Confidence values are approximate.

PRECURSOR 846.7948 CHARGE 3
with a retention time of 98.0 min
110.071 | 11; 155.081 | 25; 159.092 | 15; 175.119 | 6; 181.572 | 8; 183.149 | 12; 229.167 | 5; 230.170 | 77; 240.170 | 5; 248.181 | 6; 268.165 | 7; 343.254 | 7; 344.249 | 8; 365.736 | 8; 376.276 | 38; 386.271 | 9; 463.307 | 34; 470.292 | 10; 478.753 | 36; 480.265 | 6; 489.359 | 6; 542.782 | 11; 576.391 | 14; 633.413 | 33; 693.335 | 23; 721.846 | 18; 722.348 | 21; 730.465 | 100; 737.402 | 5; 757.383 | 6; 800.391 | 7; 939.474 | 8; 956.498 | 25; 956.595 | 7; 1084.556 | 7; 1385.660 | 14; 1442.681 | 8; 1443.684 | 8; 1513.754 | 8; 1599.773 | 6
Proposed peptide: [+229.1629]-RTPQEDQWDGVGPIPGLSK[+229.1629]
Confidence in the match: very high, 99%
Also possible: none close
Mods: a TMT 6/10/11-plex tag on the N-terminus and a TMT 6/10/11-plex tag on K19; Formula: C107[13C]8H182N28[15N]2O34; Calculated monoisotopic mass: 2537.3644 Da; Share of listed intensity explained: 82%; Backbone bonds with an ion: 10 of 18; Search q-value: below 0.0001; Protein's organism: Mus musculus; Order not shown by the fragments: T2-D6, W8-D9, V11-I14
Identified fragments:
376.276,y1
463.307,y2
576.391,y3
633.413,y4
730.465,y5
365.736,y5++
386.271,b1
956.498,b6
478.753,b6++
1084.556,b7
542.782,b7++
1385.660,b9
693.335,b9++
1442.681,b10
721.846,b10++
470.292,b2-NH3
939.474,b6-NH3
155.081,int. GP
268.165,int. GPI
159.092,imm. W
230.170,intact tag
722.348,b10++ isotope
1443.684,b10 isotope

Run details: The sample was sourced from Mus musculus. Experimental condition: strain: C57BL/6J background; material: hippocampus; time: postnatal day 20; extract: total proteome (phospho-enrichment flow-through), high-pH reversed-phase fraction; tmt mix: 5 control and 5 Ndr1/2 double knockout hippocampi; fraction: high-pH fraction 4. Proteins were subjected to digestion with trypsin. Fragmentation was carried out by HCD, with Orbitrap Eclipse as the instrument.